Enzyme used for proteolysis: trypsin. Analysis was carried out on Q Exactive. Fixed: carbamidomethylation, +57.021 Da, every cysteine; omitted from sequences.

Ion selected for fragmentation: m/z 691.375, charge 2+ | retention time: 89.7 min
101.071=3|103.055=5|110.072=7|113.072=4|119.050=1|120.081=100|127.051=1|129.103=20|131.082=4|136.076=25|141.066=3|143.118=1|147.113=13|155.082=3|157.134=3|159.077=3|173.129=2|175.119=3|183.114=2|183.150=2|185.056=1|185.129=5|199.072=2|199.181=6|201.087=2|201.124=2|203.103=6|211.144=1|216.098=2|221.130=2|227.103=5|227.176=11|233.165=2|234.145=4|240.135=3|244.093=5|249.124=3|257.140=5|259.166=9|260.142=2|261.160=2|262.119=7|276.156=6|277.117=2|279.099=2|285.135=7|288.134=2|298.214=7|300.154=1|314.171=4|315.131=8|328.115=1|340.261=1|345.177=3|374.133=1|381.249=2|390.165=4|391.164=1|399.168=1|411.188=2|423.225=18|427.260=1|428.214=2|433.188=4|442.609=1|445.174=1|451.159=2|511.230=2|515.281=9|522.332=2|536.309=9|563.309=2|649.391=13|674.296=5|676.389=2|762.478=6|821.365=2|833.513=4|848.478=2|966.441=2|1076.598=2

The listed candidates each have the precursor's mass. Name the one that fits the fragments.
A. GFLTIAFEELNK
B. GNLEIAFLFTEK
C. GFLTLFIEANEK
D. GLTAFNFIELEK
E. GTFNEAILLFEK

E, that is, GTFNEAILLFEK. b and y ions matched to peaks: 2 for A, 2 for B, 2 for C, 2 for D and 9 for E.

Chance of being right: 0.99
Labelled peaks: 147.113 y1, 276.156 y2, 423.225 y3, 536.309 y4, 649.391 y5, 762.478 y6, 833.513 y7, 1076.598 y9, 159.077 b2, 129.103 y1-H2O, 141.066 b2-H2O, 288.134 b3-H2O, 131.082 a2, 157.134 AI-CO internal, 185.129 AI internal, 199.181 IL-CO internal, 201.087 EA internal, 216.098 NE-CO internal, 221.130 TF-CO internal, 227.176 IL internal, 233.165 LF-CO internal, 244.093 NE internal, 249.124 TF internal, 261.160 LF internal, 262.119 FN internal, 277.117 FE internal, 298.214 AIL internal, 314.171 EAI internal, 315.131 NEA internal, 340.261 ILL internal, 391.164 FNE internal, 427.260 EAIL internal, 428.214 NEAI internal, 120.081 F immonium